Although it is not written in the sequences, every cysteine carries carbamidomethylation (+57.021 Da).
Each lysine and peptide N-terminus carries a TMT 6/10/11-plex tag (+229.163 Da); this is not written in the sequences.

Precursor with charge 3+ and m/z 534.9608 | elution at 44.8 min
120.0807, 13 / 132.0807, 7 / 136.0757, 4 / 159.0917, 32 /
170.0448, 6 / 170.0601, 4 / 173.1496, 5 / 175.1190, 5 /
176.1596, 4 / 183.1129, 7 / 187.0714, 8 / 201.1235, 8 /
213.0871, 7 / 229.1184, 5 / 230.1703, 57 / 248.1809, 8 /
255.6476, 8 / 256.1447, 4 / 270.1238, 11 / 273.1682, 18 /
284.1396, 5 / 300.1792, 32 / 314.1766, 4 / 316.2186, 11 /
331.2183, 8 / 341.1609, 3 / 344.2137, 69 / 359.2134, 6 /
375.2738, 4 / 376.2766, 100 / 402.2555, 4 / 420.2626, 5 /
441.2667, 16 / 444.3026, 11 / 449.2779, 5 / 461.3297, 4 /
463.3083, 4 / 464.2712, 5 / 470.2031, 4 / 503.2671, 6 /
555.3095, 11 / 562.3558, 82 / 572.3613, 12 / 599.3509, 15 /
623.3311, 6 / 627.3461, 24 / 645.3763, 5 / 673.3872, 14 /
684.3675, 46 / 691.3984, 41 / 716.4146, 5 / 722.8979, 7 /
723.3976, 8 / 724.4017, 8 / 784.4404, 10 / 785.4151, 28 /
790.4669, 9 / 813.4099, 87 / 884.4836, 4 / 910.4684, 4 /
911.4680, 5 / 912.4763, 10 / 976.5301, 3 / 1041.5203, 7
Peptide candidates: {"NPWGEVEWK": "very strong, 99%"}
Modifications: only the fixed ones | Chemical formula: C70[13C]8H113N15[15N]2O19 | Calculated monoisotopic mass: 1601.8608 Da | Measured neutral mass: 1601.861 Da | Order not shown by the fragments: none
Assignments:
y1: 376.2766
y2: 562.3558
y3: 691.3984
y4: 790.4669
y6: 976.5301
b1: 344.2137
b2: 441.2667
b3: 627.3461
b4: 684.3675
b5: 813.4099
b6: 912.4763
b7: 1041.5203
y2-NH3^2: 273.1682
y3-H2O: 673.3872
a1: 316.2186
a3: 599.3509
a5: 785.4151
a6: 884.4836
internal GE: 187.0714
internal EV-CO: 201.1235
internal EV: 229.1184
internal PW-CO: 256.1447
internal PW: 284.1396
internal PWG: 341.1609
internal PWGE: 470.2031
W immonium: 159.0917
whole tag: 230.1703

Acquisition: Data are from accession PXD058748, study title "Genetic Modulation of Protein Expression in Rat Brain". Origin (species): Rattus norvegicus. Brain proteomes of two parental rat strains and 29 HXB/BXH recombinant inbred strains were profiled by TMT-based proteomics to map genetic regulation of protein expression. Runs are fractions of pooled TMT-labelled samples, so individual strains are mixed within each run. Conditions of this sample: material: whole brain. The digest was prepared with trypsin. Acquisition: HCD on Orbitrap Fusion.